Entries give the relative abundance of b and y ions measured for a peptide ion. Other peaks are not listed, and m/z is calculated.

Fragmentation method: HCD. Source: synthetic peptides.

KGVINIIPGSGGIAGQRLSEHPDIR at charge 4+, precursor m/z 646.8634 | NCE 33
175.119 ... 6 (y1)
250.645 ... 2 (y4^2)
285.192 ... 2 (b3)
288.203 ... 62 (y2)
319.174 ... 1 (y5^2)
398.276 ... 6 (b4)
403.230 ... 1 (y3)
460.244 ... 1 (y12^3)
497.939 ... 2 (y13^3)
500.283 ... 7 (y4)
512.319 ... 23 (b5)
516.946 ... 1 (y14^3)
535.953 ... 2 (y15^3)
564.964 ... 2 (y16^3)
616.322 ... 35 (y18^3)
625.403 ... 75 (b6)
637.342 ... 6 (y5)
654.344 ... 10 (y11^2)
689.863 ... 20 (y12^2)
738.487 ... 25 (b7)
746.405 ... 4 (y13^2)
766.417 ... 3 (b23^3)
767.421 ... 1 (y22^3)
774.916 ... 6 (y14^2)
803.426 ... 11 (y15^2)
846.942 ... 11 (y16^2)
875.453 ... 25 (y17^2)
892.561 ... 1 (b9)
923.980 ... 100 (y18^2)
974.552 ... 2 (b20^2)
980.522 ... 2 (y19^2)
1093.636 ... 2 (b12)

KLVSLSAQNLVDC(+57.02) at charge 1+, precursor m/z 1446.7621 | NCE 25
541.371 ... 9 (b5)
628.403 ... 13 (b6)
699.440 ... 19 (b7)
748.329 ... 5 (y6)
827.499 ... 29 (b8)
906.399 ... 8 (y8)
941.541 ... 23 (b9)
1054.625 ... 70 (b10)
1106.515 ... 8 (y10)
1153.694 ... 100 (b11)
1268.721 ... 73 (b12)

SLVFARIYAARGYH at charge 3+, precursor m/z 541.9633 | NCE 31
156.077 ... 11 (y1)
201.123 ... 23 (b2)
300.192 ... 3 (b3)
589.315 ... 11 (y10^2)
603.300 ... 1 (y5)
662.849 ... 58 (y11^2)
674.337 ... 3 (y6)
712.383 ... 100 (y12^2)
734.907 ... 6 (b13^2)
768.925 ... 3 (y13^2)
837.400 ... 2 (y7)

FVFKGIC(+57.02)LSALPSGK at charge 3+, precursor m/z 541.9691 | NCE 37
147.113 ... 3 (y1)
194.613 ... 1 (y4^2)
204.134 ... 14 (y2)
247.144 ... 15 (b2)
291.166 ... 14 (y3)
388.219 ... 100 (y4)
394.213 ... 1 (b3)
501.303 ... 14 (y5)
572.340 ... 13 (y6)
579.329 ... 4 (b5)
615.847 ... 5 (y12^2)
659.372 ... 24 (y7)
689.382 ... 3 (y13^2)
692.413 ... 6 (b6)
772.456 ... 7 (y8)
852.444 ... 6 (b7)
932.487 ... 5 (y9)
965.528 ... 1 (b8)
1102.593 ... 7 (y11)

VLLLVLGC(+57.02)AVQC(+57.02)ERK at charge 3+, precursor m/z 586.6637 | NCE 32
147.113 ... 14 (y1)
213.160 ... 89 (b2)
303.214 ... 5 (y2)
326.244 ... 58 (b3)
439.328 ... 13 (b4)
525.745 ... 15 (y8^2)
554.255 ... 53 (y9^2)
592.287 ... 7 (y4)
610.797 ... 100 (y10^2)
660.332 ... 78 (y11^2)
716.874 ... 69 (y12^2)
720.346 ... 30 (y5)
773.416 ... 84 (y13^2)
819.414 ... 22 (y6)
829.958 ... 7 (y14^2)
890.451 ... 24 (y7)
1050.482 ... 20 (y8)
1107.503 ... 57 (y9)
1220.587 ... 33 (y10)
1319.656 ... 6 (y11)

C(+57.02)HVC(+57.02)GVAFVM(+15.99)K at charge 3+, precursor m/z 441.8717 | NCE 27
147.113 ... 10 (y1)
270.646 ... 10 (y4^2)
279.102 ... 4 (b4^2)
294.148 ... 33 (y2)
298.097 ... 21 (b2)
306.165 ... 10 (y5^2)
307.612 ... 10 (b5^2)
357.147 ... 7 (b6^2)
393.217 ... 52 (y3)
397.165 ... 18 (b3)
540.285 ... 57 (y4)
557.196 ... 19 (b4)
611.322 ... 97 (y5)
614.217 ... 100 (b5)
713.286 ... 48 (b6)
767.412 ... 3 (y7)
784.323 ... 13 (b7)